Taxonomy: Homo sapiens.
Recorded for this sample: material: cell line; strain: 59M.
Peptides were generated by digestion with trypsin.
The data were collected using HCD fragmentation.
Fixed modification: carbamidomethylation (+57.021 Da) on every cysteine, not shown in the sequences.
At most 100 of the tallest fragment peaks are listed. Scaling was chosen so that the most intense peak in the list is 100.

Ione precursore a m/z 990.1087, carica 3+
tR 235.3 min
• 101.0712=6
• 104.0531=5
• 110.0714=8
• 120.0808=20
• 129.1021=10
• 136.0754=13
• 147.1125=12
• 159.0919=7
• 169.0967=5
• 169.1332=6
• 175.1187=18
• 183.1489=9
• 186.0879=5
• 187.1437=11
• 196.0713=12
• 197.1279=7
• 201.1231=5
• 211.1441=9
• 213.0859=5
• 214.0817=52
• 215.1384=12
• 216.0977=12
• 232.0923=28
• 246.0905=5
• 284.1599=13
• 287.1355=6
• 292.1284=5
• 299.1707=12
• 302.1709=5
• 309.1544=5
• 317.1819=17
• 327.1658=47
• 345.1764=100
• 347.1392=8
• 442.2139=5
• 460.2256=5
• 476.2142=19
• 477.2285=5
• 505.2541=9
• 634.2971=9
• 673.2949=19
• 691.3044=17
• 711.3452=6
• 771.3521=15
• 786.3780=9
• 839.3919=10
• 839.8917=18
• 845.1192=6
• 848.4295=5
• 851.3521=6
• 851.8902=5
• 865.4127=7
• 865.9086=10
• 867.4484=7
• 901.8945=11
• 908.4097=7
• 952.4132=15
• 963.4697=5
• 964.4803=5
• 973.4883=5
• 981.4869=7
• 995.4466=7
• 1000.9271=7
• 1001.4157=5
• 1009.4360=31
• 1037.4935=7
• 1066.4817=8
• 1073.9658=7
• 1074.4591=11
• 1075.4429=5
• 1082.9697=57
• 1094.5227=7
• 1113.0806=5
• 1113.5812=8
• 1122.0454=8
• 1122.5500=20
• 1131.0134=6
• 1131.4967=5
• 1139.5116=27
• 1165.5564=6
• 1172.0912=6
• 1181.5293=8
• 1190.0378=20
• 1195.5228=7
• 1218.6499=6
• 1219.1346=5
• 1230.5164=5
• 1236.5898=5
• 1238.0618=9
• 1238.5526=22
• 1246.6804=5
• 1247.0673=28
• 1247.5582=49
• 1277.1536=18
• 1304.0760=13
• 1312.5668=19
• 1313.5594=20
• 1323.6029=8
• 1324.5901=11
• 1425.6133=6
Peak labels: {"175.1187": "y1 +R", "505.2541": "y4 +ACV", "634.2971": "y5 +E", "771.3521": "y6 +H", "908.4097": "y7 +H", "995.4466": "y8 +S", "1066.4817": "y9 +A", "1195.5228": "y10 +E", "1425.6133": "y12 +TE", "901.8945": "y15++ +TFE", "952.4132": "y16++ +T", "1009.4360": "y17++ +N", "1082.9697": "y18++ +F", "1139.5116": "y19++ +L", "1190.0378": "y20++ +T", "1247.0673": "y21++ +N", "1312.5668": "y22++ +M", "232.0923": "b2 +[Carbamyl]-ST", "345.1764": "b3 +L", "476.2142": "b4 +M", "691.3044": "b6 +NT", "1000.9271": "y17-NH3++", "1073.9658": "y18-H2O++", "1074.4591": "y18-NH3++", "1181.5293": "y20-NH3++", "1238.0618": "y21-H2O++", "1238.5526": "y21-NH3++", "214.0817": "b2-H2O", "327.1658": "b3-H2O", "673.2949": "b6-H2O", "786.3780": "b7-H2O", "317.1819": "a3", "187.1437": "int. TL-CO", "197.1279": "int. TL-H2O", "215.1384": "int. TL", "216.0977": "int. NT", "246.0905": "int. MN", "347.1392": "int. MNT", "104.0531": "imm(M)", "110.0714": "imm(H)", "120.0808": "imm(F)", "1247.5582": "y21++ isotope"}
Potential peptides:
1. [Carbamyl]-STLMNTLFNTTFETEEASHHEACVR (0.99)
Molecular formula: C124H190N36O45S2
Error: -2.8 ppm
Bond coverage: 18 of 24
Protein match: Septin-8 (SEPTIN8, Q92599)
Species: Homo sapiens
Precursor neutral mass: 2967.304 Da